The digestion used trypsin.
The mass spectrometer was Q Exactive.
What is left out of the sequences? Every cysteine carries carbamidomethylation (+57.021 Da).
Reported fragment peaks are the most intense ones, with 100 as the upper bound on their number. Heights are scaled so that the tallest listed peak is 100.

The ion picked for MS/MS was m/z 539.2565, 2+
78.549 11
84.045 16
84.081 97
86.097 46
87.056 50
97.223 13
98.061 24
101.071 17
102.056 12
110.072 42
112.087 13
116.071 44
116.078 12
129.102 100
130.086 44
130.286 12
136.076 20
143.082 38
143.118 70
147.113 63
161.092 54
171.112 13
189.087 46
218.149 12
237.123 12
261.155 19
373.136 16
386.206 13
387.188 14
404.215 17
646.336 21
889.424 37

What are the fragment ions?
84.05 -> imm E-H2O; 84.08 -> imm K-NH3; 86.10 -> imm L/I; 87.06 -> imm N; 101.07 -> imm Q; 102.06 -> imm E; 129.10 -> y1-H2O; 130.09 -> y1-NH3; 147.11 -> y1; 161.09 -> a2; 189.09 -> b2; 373.14 -> internal NEE; 386.21 -> y3-H2O; 387.19 -> y3-NH3; 404.22 -> y3; 646.34 -> y5; 889.42 -> y7

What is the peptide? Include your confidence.
STNEELQEK, probability 0.99